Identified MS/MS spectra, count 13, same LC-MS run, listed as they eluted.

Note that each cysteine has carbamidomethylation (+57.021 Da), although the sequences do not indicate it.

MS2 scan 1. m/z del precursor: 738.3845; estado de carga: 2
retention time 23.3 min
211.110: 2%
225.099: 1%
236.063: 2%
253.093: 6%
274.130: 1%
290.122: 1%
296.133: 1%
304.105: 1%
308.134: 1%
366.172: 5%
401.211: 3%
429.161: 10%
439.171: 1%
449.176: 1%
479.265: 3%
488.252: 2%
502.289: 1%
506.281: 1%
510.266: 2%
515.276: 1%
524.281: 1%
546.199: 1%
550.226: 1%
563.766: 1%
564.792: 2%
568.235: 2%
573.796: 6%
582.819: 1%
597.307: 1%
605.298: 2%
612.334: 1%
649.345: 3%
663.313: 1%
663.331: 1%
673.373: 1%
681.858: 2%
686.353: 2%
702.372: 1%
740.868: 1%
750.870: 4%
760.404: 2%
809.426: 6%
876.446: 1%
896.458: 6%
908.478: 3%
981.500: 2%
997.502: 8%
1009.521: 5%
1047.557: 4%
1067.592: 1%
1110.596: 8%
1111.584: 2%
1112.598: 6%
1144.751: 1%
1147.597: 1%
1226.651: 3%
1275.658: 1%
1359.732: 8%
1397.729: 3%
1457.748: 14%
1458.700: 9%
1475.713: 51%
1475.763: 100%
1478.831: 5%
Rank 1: DHILTSHALSPER
ID confidence: 0.90
Mods: none
Explained intensity: 44%
From protein: DUF2336 domain-containing protein (CCNA_02408, A0A0H3CC06)
Matched peaks: 225.099 -> a2+ | 253.093 -> b2+ | 366.172 -> b3+ | 401.211 -> y3+ | 479.265 -> b4+ | 488.252 -> y4+ | 612.334 -> y11++ | 809.426 -> y7+ | 896.458 -> y8+ | 997.502 -> y9+ | 1110.596 -> y10+ | 1475.763 -> precursor+

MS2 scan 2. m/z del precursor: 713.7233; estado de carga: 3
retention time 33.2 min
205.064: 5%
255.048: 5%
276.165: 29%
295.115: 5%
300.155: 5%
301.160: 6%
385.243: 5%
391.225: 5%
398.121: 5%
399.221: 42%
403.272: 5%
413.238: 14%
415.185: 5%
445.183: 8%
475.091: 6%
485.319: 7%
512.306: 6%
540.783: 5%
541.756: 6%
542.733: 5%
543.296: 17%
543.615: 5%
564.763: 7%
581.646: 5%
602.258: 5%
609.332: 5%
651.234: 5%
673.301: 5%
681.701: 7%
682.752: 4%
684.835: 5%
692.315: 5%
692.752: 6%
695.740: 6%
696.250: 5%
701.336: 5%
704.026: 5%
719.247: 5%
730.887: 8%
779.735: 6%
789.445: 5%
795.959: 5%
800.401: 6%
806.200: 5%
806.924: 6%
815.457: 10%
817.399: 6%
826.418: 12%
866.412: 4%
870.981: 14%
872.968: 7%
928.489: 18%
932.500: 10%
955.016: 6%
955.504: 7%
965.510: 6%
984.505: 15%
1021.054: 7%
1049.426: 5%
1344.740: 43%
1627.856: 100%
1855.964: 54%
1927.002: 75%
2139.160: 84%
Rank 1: VLADIPADKRPTIQVMDTR
ID confidence: 0.90
Mods: none
Explained intensity: 61%
From protein: Peptidyl-prolyl cis-trans isomerase (CCNA_01653, A0A0H3C9Y1)
Matched peaks: 276.165 -> y2+ | 300.155 -> internal-LAD | 399.221 -> b4+ | 413.238 -> internal-LADI | 512.306 -> b5+ | 870.981 -> y15++ | 928.489 -> y16++ | 932.500 -> b17++ | 1344.740 -> y11+ | 1627.856 -> y14+ | 1855.964 -> y16+ | 1927.002 -> y17+ | 2139.160 -> precursor+

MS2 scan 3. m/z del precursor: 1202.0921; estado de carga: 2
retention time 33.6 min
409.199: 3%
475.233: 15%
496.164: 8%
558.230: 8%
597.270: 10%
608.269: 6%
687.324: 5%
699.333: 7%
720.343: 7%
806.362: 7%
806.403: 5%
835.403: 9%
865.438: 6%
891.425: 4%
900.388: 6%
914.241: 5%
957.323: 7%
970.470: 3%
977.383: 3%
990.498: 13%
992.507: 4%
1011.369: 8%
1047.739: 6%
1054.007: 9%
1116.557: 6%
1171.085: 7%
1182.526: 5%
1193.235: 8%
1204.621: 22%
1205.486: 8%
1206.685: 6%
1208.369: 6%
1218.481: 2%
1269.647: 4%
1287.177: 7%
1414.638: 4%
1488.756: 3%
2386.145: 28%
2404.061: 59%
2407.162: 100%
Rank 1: KDQADYIGVPEAGPFKPDHYR
ID confidence: 0.90
Mods: none
Explained intensity: 10%
From protein: Adenosylhomocysteinase (ahcY, Q9ABH0)
Matched peaks: 475.233 -> y3+ | 687.324 -> y5+ | 891.425 -> b8+ | 990.498 -> b9+ | 1116.557 -> y9+

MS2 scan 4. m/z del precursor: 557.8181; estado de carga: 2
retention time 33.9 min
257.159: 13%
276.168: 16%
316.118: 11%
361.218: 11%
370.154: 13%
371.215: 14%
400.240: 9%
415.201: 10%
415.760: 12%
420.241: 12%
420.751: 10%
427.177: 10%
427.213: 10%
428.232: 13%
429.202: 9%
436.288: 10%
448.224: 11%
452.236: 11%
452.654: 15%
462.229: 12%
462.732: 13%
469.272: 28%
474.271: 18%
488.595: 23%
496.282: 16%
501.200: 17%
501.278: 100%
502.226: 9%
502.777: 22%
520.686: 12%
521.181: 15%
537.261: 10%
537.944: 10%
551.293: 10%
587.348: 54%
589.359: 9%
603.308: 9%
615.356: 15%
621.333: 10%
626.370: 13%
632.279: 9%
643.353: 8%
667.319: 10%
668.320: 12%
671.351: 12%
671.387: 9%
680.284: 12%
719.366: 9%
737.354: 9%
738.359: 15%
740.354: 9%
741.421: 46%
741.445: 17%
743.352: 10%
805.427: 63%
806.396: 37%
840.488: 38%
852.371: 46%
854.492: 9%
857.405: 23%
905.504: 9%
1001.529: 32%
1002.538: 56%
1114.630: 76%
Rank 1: LPVAM[Oxidation]LEVAR
ID confidence: 0.90
Mods: oxidation on M5
Explained intensity: 26%
From protein: histidine kinase (CCNA_01846, A0A0H3C988)
Matched peaks: 415.201 -> internal-PVAM[Oxidation] | 474.271 -> y4+ | 501.278 -> y9++ | 587.348 -> y5+ | 805.427 -> y7+ | 1114.630 -> precursor+

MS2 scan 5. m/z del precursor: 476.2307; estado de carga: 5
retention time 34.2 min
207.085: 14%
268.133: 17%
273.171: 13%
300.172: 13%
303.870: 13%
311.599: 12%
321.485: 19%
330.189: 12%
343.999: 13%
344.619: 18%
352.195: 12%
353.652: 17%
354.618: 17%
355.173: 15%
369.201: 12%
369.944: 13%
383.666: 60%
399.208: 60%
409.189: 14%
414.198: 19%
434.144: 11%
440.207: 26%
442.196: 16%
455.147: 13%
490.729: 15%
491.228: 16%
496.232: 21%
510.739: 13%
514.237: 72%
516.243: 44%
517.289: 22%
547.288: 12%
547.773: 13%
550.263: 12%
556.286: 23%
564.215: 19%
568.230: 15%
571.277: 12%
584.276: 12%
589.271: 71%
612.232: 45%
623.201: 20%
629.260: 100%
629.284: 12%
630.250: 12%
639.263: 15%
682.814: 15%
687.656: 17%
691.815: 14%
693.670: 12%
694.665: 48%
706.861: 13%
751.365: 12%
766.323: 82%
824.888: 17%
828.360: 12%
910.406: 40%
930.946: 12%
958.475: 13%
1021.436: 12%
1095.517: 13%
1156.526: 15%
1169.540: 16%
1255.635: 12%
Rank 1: VQASYYRPGDFLTLHDDSHR
ID confidence: 0.90
Mods: none
Explained intensity: 37%
From protein: Prolyl 4-hydroxylase, alpha subunit (CCNA_02912, A0A0H3CBT9)
Matched peaks: 383.666 -> y6++ | 399.208 -> y3+ | 440.207 -> y7++ | 490.729 -> y8++ | 491.228 -> y8++ isotope | 496.232 -> y4-H2O+ | 514.237 -> y4+ | 612.232 -> y5-NH3+ | 629.260 -> y5+ | 693.670 -> y17+++ | 766.323 -> y6+ | 824.888 -> y14-NH3++

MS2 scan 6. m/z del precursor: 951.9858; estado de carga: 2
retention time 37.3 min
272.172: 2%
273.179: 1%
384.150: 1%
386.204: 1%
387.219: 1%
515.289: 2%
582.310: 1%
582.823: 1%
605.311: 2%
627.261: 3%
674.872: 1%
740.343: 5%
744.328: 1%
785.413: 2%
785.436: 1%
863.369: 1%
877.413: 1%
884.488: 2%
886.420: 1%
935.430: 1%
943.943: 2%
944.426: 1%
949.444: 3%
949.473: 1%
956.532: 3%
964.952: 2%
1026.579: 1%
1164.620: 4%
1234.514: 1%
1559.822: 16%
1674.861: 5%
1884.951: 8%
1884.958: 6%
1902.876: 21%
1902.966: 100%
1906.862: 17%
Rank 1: EVDPDAIHAAVSNALQPR
ID confidence: 0.90
Mods: none
Explained intensity: 62%
From protein: DNA translocase FtsK (ftsK, Q9A262)
Matched peaks: 272.172 -> y2+ | 582.310 -> y11++ | 627.261 -> b6+ | 740.343 -> b7+ | 785.436 -> y7+ | 877.413 -> b8+ | 884.488 -> y8+ | 1026.579 -> y10+ | 1559.822 -> y15+ | 1674.861 -> y16+ | 1902.966 -> precursor+

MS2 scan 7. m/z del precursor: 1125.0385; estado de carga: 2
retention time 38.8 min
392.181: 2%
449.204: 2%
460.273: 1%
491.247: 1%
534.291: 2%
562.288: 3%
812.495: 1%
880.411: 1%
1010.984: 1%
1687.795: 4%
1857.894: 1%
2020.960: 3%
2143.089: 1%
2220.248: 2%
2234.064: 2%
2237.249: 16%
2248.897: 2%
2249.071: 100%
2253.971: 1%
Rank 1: LDYVAPMNQEHAFCLAIEK
ID confidence: 0.90
Mods: only the fixed ones
Explained intensity: 81%
From protein: NADH-quinone oxidoreductase subunit D (nuoD, Q9A6X4)
Matched peaks: 392.181 -> b3+ | 460.273 -> y4+ | 491.247 -> b4+ | 534.291 -> a5+ | 562.288 -> b5+ | 1010.984 -> y17++ | 1687.795 -> y14+ | 1857.894 -> y16+ | 2020.960 -> y17+ | 2249.071 -> precursor+

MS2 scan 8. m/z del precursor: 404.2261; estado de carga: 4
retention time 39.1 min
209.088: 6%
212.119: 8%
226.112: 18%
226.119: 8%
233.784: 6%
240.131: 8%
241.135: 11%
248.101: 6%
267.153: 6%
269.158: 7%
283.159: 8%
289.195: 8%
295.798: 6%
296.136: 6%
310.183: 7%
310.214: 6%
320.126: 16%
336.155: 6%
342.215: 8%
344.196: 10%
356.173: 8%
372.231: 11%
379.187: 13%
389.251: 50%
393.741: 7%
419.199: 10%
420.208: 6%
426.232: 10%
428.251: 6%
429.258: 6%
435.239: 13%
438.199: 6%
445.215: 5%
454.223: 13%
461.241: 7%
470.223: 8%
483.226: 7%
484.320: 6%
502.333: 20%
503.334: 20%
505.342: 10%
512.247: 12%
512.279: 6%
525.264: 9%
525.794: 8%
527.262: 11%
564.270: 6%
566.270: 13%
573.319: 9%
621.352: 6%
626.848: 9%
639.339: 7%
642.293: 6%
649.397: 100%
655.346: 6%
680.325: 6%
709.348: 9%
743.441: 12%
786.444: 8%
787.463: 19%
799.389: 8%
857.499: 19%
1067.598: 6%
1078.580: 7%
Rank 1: WVDKEVAHFLTLR
ID confidence: 0.90
Mods: none
Explained intensity: 36%
From protein: Tetratricopeptide repeat family protein (CCNA_01479, A0A0H3C7F9)
Matched peaks: 356.173 -> internal-AHF | 372.231 -> y3-NH3+ | 389.251 -> y3+ | 393.741 -> y6++ | 428.251 -> internal-KEVA | 429.258 -> y7++ | 484.320 -> y4-H2O+ | 502.333 -> y4+ | 512.247 -> b4-NH3+ | 649.397 -> y5+ | 857.499 -> y7+ | 1067.598 -> y9-H2O+

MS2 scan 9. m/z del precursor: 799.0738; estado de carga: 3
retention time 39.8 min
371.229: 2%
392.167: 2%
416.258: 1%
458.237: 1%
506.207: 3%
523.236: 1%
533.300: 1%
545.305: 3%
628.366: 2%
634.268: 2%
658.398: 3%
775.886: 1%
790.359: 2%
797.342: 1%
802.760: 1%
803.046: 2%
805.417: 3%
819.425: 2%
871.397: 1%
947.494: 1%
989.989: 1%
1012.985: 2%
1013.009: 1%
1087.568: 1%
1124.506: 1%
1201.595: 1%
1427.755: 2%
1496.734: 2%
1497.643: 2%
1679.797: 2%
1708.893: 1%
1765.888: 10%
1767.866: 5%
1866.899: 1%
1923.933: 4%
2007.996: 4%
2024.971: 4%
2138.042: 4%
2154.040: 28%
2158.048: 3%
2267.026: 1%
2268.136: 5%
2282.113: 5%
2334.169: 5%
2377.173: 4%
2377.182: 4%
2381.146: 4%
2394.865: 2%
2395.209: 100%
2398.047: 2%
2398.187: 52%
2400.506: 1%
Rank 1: IKETGVSPSFDEMKEALDLASK
ID confidence: 0.90
Mods: none
Explained intensity: 54%
From protein: LexA repressor (lexA, Q9A724)
Matched peaks: 371.229 -> b3+ | 533.300 -> y5+ | 628.366 -> b6+ | 1012.985 -> y19++ | 1087.568 -> y10-H2O+ | 1496.734 -> y13+ | 1767.866 -> y16+ | 1866.899 -> y17+ | 1923.933 -> y18+ | 2007.996 -> y19-NH3+ | 2024.971 -> y19+ | 2154.040 -> y20+ | 2282.113 -> y21+ | 2395.209 -> precursor+

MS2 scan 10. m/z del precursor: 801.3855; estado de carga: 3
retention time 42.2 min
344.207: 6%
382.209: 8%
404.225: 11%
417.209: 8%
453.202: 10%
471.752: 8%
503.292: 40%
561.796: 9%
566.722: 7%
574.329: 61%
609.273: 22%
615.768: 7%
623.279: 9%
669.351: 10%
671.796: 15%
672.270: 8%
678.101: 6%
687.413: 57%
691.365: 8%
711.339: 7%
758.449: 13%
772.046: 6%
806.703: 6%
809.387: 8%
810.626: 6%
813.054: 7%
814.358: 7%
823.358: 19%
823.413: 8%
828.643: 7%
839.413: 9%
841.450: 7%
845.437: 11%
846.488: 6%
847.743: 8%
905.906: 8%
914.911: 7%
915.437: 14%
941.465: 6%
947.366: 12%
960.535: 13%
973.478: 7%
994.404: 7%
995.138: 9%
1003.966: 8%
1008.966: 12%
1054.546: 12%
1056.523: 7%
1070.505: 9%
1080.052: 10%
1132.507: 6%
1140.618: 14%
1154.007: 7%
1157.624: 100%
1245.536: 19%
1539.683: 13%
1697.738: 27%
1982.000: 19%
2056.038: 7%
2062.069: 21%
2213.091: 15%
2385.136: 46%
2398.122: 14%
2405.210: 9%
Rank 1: AGYEDWSHWLPTNSALAVQTR
ID confidence: 0.90
Mods: none
Explained intensity: 49%
From protein: Tryptophan halogenase (CCNA_01054, A0A0H3C8I7)
Matched peaks: 344.207 -> y6++ | 404.225 -> y3+ | 471.752 -> y9-NH3++ | 503.292 -> y4+ | 566.722 -> b9++ | 574.329 -> y5+ | 623.279 -> b10++ | 671.796 -> b11++ | 687.413 -> y6+ | 758.449 -> y7+ | 814.358 -> b14-NH3++ | 905.906 -> b16-H2O++ | 914.911 -> b16++ | 1140.618 -> y11-NH3+ | 1157.624 -> y11+ | 1245.536 -> b10+ | 1539.683 -> b13-H2O+ | 1697.738 -> b15-H2O+ | 1982.000 -> y17+

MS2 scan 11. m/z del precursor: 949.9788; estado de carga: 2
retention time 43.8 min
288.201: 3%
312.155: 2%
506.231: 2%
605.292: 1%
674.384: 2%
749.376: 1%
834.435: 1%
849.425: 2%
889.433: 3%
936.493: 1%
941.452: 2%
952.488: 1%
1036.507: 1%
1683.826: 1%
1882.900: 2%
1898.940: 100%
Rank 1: HGPDVVMLDNFSLADLR
ID confidence: 0.90
Mods: none
Explained intensity: 88%
From protein: Probable nicotinate-nucleotide pyrophosphorylase [carboxylating] (CCNA_03009, A0A0H3CB69)
Matched peaks: 288.201 -> y2+ | 506.231 -> b5+ | 674.384 -> y6+ | 849.425 -> b8+ | 941.452 -> precursor-NH3++ | 1898.940 -> precursor+

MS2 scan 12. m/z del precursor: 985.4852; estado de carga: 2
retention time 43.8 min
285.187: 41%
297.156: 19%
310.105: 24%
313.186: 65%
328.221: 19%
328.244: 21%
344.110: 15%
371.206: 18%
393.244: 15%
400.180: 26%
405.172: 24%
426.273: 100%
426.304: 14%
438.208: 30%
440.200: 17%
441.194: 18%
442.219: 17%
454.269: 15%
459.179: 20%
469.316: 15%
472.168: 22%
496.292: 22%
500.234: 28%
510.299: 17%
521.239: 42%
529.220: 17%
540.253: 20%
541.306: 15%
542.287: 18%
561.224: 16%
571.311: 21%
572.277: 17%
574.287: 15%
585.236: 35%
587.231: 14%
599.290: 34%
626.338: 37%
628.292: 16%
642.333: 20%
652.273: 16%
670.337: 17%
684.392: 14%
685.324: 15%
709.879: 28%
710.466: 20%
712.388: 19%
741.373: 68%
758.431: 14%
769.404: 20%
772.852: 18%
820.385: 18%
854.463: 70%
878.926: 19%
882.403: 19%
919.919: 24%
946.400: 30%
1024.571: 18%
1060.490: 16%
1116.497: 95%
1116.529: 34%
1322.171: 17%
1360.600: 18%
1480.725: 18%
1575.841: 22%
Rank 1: AAAVLADEIGLDFVM[Oxidation]SM[Oxidation]GK
ID confidence: 0.90
Mods: oxidation on M15 and oxidation on M17
Explained intensity: 38%
From protein: Alkanesulfonate monooxygenase (CCNA_01227, A0A0H3C8Y1)
Matched peaks: 313.186 -> b4+ | 426.273 -> b5+ | 438.208 -> y4+ | 521.239 -> y9-H2O++ | 585.236 -> y5+ | 741.373 -> b8+ | 772.852 -> y14++ | 820.385 -> y15-H2O++ | 854.463 -> b9+ | 878.926 -> y16++ | 882.403 -> y8-CH4SO+ | 946.400 -> y8+ | 1024.571 -> b11+ | 1116.497 -> y10+

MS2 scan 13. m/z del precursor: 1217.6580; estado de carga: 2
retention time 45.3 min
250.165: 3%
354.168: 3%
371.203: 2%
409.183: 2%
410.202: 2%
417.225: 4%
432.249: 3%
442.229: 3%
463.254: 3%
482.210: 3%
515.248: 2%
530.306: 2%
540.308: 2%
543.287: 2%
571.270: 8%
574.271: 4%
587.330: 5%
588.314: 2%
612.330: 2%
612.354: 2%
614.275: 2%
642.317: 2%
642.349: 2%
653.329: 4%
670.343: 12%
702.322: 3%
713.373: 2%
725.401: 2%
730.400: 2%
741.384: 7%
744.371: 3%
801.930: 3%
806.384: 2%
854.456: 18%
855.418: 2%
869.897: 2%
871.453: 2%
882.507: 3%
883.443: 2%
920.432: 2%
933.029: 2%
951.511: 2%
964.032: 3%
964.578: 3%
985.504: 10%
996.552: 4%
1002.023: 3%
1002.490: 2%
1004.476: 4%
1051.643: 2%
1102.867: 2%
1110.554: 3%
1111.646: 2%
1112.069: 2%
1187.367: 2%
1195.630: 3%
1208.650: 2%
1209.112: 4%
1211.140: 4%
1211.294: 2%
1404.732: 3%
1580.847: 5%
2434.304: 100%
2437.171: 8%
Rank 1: LEEAGAVAIMPLGAPIGSGLGIQNR
ID confidence: 0.90
Mods: none
Explained intensity: 60%
From protein: Thiazole synthase (thiG, B8GWN0)
Matched peaks: 354.168 -> b3-H2O+ | 417.225 -> y3+ | 530.306 -> y4+ | 571.270 -> b6+ | 587.330 -> y5+ | 642.349 -> a7+ | 670.343 -> b7+ | 725.401 -> y15++ | 741.384 -> b8+ | 854.456 -> b9+ | 985.504 -> b10+ | 996.552 -> y21++ | 1195.630 -> b12+ | 1208.650 -> precursor-H2O++ | 1580.847 -> y16+ | 2434.304 -> precursor+

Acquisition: The specimen is from Caulobacter vibrioides NA1000. Conditions of this sample: strain: NA1000; material: whole cells. Proteolysis: trypsin. MS/MS acquired on timsTOF Pro.